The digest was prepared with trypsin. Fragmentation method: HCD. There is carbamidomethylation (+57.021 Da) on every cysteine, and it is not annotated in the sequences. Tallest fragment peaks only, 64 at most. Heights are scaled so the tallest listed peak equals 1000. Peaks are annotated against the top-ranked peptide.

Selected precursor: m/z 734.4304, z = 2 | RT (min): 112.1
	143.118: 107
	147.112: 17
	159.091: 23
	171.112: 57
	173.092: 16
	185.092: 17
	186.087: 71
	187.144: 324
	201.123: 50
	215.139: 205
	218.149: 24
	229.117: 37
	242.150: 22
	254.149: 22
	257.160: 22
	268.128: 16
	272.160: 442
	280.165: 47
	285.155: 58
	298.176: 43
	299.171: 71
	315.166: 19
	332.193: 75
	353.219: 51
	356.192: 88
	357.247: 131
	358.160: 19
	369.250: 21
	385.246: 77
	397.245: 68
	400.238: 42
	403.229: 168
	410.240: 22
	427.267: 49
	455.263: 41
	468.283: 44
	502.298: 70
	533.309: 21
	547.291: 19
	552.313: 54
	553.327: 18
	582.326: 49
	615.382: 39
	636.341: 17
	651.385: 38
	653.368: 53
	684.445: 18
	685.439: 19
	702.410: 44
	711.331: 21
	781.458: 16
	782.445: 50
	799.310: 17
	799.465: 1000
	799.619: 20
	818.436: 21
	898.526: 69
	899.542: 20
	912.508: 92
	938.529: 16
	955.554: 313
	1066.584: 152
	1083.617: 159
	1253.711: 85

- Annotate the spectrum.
  147.112	y1 +K
218.149	y2 +A
332.193	y3 +N
403.229	y4 +A
502.298	y5 +V
615.382	y6 +L
702.410	y7 +S
799.465	y8 +P
400.238	y8++
898.526	y9 +V
955.554	y10 +G
1083.617	y11 +Q
1253.711	y13 +GI
215.139	b2 +TL
272.160	b3 +G
385.246	b4 +I
201.123	y2-NH3
315.166	y3-NH3
781.458	y8-H2O
782.445	y8-NH3
938.529	y10-NH3
1066.584	y11-NH3
533.309	y11-H2O++
254.149	b3-H2O
552.313	b6-H2O
651.385	b7-H2O
187.144	a2
357.247	a4
143.118	int LG-CO
171.112	int LG
185.092	int PS
186.087	int QG
242.150	int IQ
280.165	int PSL-H2O
285.155	int QGV
298.176	int PSL
299.171	int GIQ
356.192	int GIQG
397.245	int VPSL
468.283	int PSLVA
582.326	int PSLVAN

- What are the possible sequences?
  TLGIQGVPSLVANAK - 99%